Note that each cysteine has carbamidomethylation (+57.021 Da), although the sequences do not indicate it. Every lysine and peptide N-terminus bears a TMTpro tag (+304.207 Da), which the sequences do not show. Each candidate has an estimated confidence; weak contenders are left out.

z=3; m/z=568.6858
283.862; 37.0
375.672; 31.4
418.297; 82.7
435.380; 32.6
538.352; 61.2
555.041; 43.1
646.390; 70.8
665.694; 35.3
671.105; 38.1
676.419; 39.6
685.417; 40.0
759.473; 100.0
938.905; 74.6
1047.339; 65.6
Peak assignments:
| m/z | ion |
|---|---|
| 418.297 | b1 |
| 538.352 | y2 |
| 646.390 | b3 |
| 685.417 | y3 |
| 759.473 | b4 |
Peptide candidates:
1. IPMLFLFSK (confidence 0.99)
Modifications: only the fixed ones
Explained intensity: 47%
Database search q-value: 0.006
Species: Homo sapiens
Order not shown by the fragments: P2-M3, F5-L6, S8-K9

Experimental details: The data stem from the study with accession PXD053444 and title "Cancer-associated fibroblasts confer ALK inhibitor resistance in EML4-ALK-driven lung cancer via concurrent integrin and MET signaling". The sample was prepared from Homo sapiens. Conditions of this sample: run type: fraction series; extract: whole proteome (no phospho-enrichment); tmt channels: vehicle (DMSO) or ALK inhibitor (AL1), monoculture or coculture with fibroblasts, 4 replicates each; fraction: 24. The proteins were cleaved with trypsin. Measured on Q Exactive.